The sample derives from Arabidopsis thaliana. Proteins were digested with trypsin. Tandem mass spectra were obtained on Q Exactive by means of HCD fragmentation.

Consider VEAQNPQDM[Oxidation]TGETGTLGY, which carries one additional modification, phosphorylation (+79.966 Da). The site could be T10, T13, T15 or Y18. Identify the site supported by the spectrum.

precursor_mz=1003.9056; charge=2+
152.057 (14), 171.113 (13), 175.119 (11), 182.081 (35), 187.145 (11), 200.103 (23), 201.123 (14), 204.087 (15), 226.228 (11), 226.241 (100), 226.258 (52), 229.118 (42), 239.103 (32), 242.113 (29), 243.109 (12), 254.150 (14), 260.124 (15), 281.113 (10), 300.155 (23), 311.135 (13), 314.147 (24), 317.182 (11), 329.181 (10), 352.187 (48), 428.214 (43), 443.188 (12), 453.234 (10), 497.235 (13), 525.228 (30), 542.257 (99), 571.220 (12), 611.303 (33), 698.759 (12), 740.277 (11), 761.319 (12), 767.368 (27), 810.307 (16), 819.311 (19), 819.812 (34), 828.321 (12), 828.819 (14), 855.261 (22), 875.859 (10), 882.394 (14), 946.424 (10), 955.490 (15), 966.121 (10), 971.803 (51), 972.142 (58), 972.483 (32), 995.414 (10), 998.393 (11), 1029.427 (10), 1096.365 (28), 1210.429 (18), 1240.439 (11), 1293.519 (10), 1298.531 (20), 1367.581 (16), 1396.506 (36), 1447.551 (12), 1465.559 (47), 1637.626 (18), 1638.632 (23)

The modification is placed on T10, which gives VEAQNPQDM[Oxidation]T[Phospho]GETGTLGY. The modification must be on T10, not on T13, to fit y6 at 611.303 and b12 at 1396.506. Checked against y4 at 453.234, y6 at 611.303 and b12 at 1396.506: T10 fits, no fit for T15. For y1 at 182.081, y3 at 352.187 and b12 at 1396.506, T10 gives a match and placement on Y18 gives none.

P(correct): 0.99
Assignments: 171.113: int LG; 182.081: y1; 200.103: int AQ; 201.123: a2; 229.118: b2; 239.103: y2; 242.113: int TGT-H2O; 243.109: int QN; 260.124: int TGT; 300.155: b3; 314.147: int AQN; 329.181: int GTLG; 352.187: y3; 428.214: b4; 443.188: int EAQN; 453.234: y4; 525.228: b5-NH3; 542.257: b5; 611.303: y6; 767.368: b7; 882.394: b8; 1029.427: b9; 1240.439: y11; 1298.531: b12-H3PO4; 1367.581: y13-H3PO4; 1396.506: b12; 1447.551: y13-H2O; 1465.559: y13; 1637.626: b15-H2O; 1638.632: b15-H2O iso1